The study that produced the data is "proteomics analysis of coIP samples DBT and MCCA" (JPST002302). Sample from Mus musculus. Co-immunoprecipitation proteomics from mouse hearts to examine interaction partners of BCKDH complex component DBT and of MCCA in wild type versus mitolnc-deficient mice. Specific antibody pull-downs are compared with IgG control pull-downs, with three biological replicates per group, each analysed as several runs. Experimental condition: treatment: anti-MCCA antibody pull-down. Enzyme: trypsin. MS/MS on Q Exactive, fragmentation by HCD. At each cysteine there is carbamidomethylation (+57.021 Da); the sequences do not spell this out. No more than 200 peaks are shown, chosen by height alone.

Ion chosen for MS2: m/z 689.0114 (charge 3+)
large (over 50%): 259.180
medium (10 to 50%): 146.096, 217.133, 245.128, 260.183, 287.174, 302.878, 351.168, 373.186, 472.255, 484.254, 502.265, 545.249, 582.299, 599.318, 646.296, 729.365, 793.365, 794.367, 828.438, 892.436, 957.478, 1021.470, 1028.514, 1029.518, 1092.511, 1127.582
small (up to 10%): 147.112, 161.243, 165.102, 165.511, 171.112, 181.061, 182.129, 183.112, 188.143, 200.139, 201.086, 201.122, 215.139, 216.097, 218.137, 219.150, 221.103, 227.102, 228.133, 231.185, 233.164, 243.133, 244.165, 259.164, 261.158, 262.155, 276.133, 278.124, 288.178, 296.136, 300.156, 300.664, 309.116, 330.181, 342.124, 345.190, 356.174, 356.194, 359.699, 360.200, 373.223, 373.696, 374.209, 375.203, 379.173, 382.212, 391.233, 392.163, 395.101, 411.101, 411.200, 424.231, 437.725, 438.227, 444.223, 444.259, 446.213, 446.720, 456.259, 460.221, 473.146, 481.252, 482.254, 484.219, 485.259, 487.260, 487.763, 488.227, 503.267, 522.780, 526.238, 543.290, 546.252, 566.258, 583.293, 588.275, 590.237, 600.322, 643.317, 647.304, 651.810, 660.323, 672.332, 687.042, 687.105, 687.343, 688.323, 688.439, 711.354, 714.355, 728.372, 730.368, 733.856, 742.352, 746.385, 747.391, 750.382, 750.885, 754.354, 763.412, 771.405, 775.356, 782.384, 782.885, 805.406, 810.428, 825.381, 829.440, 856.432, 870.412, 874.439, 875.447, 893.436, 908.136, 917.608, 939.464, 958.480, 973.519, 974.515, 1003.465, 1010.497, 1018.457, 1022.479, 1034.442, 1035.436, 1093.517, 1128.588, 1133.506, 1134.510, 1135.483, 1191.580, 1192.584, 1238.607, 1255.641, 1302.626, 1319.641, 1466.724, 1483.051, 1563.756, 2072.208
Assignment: [Delta:H(2)C(2)]-FLSQPFQVAEVFTGHM[Oxidation]GK (confidence 85%); else anything else (confidence 15%)
Mods: an acetaldehyde adduct on the N-terminus and oxidation on M16; Monoisotopic mass: 2064.0139 Da; Intensity explained: 76%; Backbone bonds with an ion: 15 of 17; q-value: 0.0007; Source protein: ATP synthase F(1) complex catalytic subunit beta, mitochondrial (Atp5f1b, P56480); Residues: 463-480; Protein's organism: Mus musculus; Measured neutral mass: 2064.012 Da
Peak annotations:
| m/z | ion |
|---|---|
| 146.096 | a1 |
| 147.112 | y1 |
| 171.112 | VA internal |
| 183.112 | LS-H2O internal |
| 200.139 | QV-CO internal |
| 201.086 | AE internal |
| 201.122 | LS internal |
| 216.097 | SQ internal |
| 217.133 | PF-CO internal |
| 218.137 | PF-CO internal isotope |
| 228.133 | QV internal |
| 245.128 | PF internal |
| 259.180 | a2 |
| 260.183 | a2 isotope |
| 276.133 | FQ internal |
| 278.124 | TGH-H2O internal |
| 287.174 | b2 |
| 288.178 | b2 isotope |
| 296.136 | TGH internal |
| 300.156 | VAE internal |
| 342.124 | GHM[Oxidation] internal |
| 351.168 | y3 |
| 356.194 | b3-H2O |
| 373.186 | QPF internal |
| 374.209 | b3 |
| 375.203 | FQV internal |
| 424.231 | y4-CH4SO |
| 460.221 | SQPF internal |
| 472.255 | PFQV internal |
| 481.252 | y5-CH4SO |
| 482.254 | y5-CH4SO isotope |
| 484.254 | b4-H2O |
| 485.259 | b4-H2O isotope |
| 488.227 | y4 |
| 502.265 | b4 |
| 503.267 | b4 isotope |
| 543.290 | PFQVA internal |
| 545.249 | y5 |
| 546.252 | y5 isotope |
| 582.299 | y6-CH4SO |
| 599.318 | b5 |
| 600.322 | b5 isotope |
| 646.296 | y6 |
| 647.304 | y6 isotope |
| 651.810 | y12-NH3++ |
| 660.323 | y12++ |
| 672.332 | PFQVAE internal |
| 728.372 | b6-H2O |
| 729.365 | b6-NH3 |
| 730.368 | b6-NH3 isotope |
| 733.856 | y13++ |
| 746.385 | b6 |
| 747.391 | b6 isotope |
| 750.382 | y14-CH4SO++ |
| 750.885 | y14-CH4SO++ isotope |
| 775.356 | y7-H2O |
| 782.384 | y14++ |
| 782.885 | y14++ isotope |
| 793.365 | y7 |
| 794.367 | y7 isotope |
| 828.438 | y8-CH4SO |
| 829.440 | y8-CH4SO isotope |
| 856.432 | b7-H2O |
| 874.439 | b7 |
| 875.447 | b7 isotope |
| 892.436 | y8 |
| 893.436 | y8 isotope |
| 957.478 | y9-CH4SO |
| 958.480 | y9-CH4SO isotope |
| 973.519 | b8 |
| 974.515 | b8 isotope |
| 1003.465 | y9-H2O |
| 1021.470 | y9 |
| 1022.479 | y9 isotope |
| 1028.514 | y10-CH4SO |
| 1029.518 | y10-CH4SO isotope |
| 1092.511 | y10 |
| 1093.517 | y10 isotope |
| 1127.582 | y11-CH4SO |
| 1128.588 | y11-CH4SO isotope |
| 1191.580 | y11 |
| 1192.584 | y11 isotope |
| 1255.641 | b11-NH3 |
| 1319.641 | y12 |
| 1563.756 | y14 |